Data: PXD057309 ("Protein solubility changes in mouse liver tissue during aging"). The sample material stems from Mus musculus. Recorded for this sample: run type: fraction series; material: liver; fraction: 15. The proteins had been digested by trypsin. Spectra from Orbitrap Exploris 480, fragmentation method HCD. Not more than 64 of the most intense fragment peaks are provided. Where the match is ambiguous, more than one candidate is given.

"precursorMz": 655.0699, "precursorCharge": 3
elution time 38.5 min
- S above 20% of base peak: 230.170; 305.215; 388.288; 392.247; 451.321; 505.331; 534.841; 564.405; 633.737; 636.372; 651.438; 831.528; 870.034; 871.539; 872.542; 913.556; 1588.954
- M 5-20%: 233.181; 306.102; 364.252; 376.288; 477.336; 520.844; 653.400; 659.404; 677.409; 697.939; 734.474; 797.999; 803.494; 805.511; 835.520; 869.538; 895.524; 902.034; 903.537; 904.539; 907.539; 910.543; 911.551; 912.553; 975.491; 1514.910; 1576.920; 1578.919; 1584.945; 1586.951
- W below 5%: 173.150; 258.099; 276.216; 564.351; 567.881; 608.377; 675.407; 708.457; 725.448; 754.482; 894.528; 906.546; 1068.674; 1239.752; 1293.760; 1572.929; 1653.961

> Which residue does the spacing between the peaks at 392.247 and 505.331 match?
Gap: 113.084 | Match: leucine or isoleucine (L/I) | Residue mass: 113.084

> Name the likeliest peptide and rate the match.
  (tmtpro)-SIMK(tmtpro)PM(ox)SLK(tmtpro), probability 99%

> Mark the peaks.
451.321: y1; 564.405: y2; 651.438: y3; 895.524: y5; 392.247: b1; 505.331: b2; 636.372: b3; 1068.674: b4; 534.841: b4^2; 734.474: y4-CH4SO; 831.528: y5-CH4SO; 364.252: a1; 477.336: a2; 608.377: a3; 633.737: precursor-CH4SO^3; 305.215: whole tag